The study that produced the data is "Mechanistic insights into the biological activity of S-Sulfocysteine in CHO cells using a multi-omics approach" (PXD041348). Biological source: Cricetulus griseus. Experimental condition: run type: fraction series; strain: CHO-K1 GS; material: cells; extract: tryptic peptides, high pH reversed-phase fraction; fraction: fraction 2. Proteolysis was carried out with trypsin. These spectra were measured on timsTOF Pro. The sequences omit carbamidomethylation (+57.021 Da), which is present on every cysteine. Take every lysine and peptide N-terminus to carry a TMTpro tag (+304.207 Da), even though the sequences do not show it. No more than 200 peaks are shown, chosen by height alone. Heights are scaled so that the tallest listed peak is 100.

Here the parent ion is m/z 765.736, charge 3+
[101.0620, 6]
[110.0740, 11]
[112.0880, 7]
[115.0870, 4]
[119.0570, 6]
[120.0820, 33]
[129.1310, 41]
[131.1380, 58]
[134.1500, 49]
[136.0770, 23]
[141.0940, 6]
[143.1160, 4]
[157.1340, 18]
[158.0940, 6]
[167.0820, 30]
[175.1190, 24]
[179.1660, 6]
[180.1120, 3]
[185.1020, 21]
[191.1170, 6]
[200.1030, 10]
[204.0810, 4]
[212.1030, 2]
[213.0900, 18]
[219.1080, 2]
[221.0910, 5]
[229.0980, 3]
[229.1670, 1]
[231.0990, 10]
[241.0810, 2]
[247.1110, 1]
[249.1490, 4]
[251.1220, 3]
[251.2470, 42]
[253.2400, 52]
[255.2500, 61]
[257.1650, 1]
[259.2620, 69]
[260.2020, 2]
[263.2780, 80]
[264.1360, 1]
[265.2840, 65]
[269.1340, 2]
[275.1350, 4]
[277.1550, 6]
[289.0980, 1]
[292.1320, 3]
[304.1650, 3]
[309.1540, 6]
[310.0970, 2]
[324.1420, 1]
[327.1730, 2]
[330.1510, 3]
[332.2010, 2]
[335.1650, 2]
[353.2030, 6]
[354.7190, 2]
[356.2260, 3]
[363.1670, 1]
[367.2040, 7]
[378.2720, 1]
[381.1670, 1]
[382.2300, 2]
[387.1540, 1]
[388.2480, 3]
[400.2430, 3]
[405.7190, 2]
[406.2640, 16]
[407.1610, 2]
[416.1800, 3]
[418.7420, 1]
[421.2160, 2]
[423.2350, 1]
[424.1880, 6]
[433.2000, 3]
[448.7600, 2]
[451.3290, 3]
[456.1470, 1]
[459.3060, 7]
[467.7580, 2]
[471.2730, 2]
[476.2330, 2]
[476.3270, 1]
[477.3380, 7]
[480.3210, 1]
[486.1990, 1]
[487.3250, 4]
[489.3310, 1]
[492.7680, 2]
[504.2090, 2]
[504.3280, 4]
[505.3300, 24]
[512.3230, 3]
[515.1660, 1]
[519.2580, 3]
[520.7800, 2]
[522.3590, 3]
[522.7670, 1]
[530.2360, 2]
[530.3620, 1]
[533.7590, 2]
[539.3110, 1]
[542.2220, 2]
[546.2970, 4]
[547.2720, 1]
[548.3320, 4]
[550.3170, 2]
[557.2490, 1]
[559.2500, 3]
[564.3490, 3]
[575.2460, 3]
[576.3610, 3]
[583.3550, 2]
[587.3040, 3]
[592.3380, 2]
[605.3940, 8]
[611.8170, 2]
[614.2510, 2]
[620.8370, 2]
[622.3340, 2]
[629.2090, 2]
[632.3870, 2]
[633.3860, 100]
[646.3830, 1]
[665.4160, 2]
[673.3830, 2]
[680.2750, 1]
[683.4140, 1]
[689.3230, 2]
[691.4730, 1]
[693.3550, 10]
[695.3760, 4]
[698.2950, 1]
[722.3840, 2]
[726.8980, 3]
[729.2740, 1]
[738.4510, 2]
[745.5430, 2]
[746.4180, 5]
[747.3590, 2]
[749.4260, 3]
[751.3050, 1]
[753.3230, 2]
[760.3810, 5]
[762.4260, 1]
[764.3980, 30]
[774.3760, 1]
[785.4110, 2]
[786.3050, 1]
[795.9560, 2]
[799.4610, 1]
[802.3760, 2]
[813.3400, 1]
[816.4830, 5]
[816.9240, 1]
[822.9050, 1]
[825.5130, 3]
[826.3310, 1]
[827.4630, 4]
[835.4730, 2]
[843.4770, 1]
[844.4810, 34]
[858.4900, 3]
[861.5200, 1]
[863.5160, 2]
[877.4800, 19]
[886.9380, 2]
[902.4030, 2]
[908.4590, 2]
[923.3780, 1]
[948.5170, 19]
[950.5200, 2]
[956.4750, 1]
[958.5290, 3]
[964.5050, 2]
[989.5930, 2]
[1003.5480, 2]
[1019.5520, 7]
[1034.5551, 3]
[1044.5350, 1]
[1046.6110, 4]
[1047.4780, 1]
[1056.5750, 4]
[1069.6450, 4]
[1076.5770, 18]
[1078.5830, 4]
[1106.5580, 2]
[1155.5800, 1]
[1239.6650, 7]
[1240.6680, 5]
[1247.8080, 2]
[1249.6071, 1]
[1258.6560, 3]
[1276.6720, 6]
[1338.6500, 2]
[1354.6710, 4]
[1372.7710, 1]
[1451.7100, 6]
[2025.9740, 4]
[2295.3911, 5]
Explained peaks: 175.1190 = y(1); 304.1650 = y(2); 433.2000 = y(3); 546.2970 = y(4); 693.3550 = y(5); 877.4800 = y(7); 948.5170 = y(8); 1019.5520 = y(9); 1076.5770 = y(10); 1354.6710 = y(12); 1451.7100 = y(13); 406.2640 = b(1); 505.3300 = b(2); 633.3860 = b(3); 844.4810 = b(5); 1056.5750 = b(7); 1276.6720 = b(9); 158.0940 = y(1)-NH3; 416.1800 = y(3)-NH3; 747.3590 = y(6)-NH3; 611.8170 = y(11)-NH3++; 774.3760 = y(14)-H2O++; 822.9050 = y(15)-H2O++; 886.9380 = y(16)-H2O++; 487.3250 = b(2)-H2O; 827.4630 = b(5)-NH3; 1258.6560 = b(9)-H2O; 378.2720 = a(1); 477.3380 = a(2); 605.3940 = a(3); 200.1030 = int(GAA); 292.1320 = int(YGA); 309.1540 = int(PNP); 363.1670 = int(YGAA); 504.2090 = int(PDYGA); 575.2460 = int(PDYGAA); 112.0880 = imm. R-NH3; 120.0820 = imm. F; 136.0770 = imm. Y; 129.1310 = reporter; 131.1380 = reporter; 134.1500 = reporter
Top candidate: TVQPNPDYGAAIAFLEER - almost certain
Theoretical neutral mass: 2294.1868 Da
Bonds covered: 15 of 17
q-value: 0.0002
Neutral mass: 2294.186 Da